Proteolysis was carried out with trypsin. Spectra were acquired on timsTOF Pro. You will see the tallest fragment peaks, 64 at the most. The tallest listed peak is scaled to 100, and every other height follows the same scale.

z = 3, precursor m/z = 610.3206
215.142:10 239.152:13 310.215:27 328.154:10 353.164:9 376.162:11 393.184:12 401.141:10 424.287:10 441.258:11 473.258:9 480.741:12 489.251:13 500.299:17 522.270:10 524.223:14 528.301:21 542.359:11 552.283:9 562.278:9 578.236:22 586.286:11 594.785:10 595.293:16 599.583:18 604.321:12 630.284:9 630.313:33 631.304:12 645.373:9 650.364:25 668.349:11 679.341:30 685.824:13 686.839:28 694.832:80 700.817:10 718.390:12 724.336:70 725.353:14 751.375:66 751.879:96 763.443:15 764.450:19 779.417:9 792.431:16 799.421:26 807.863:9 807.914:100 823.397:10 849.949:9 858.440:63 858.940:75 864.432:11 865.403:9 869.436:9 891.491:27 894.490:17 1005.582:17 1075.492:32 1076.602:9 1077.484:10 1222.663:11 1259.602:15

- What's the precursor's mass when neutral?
  That works out to 1827.940 Da: (m/z − 1.00728) × 3.

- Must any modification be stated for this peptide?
  No, there is none to report.

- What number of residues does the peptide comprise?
  16 residues in total.

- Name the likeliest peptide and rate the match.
  ITLIEALDHVLSMMDK
Chance of being right: 99%

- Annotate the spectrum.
    215.142 b2
  310.215 b3-H2O
  393.184 y3
  480.741 y8(2+)
  524.223 y4
  586.286 y10-NH3(2+)
  594.785 y10(2+)
  604.321 parent-H2O(3+)
  630.313 y11(2+)
  685.824 y12-H2O(2+)
  694.832 y12(2+)
  724.336 y6
  751.375 y13(2+)
  751.879 y13(2+) iso1
  807.914 y14(2+)
  823.397 y7
  858.440 y15(2+)
  858.940 y15(2+) iso1
  1075.492 y9
  1259.602 y11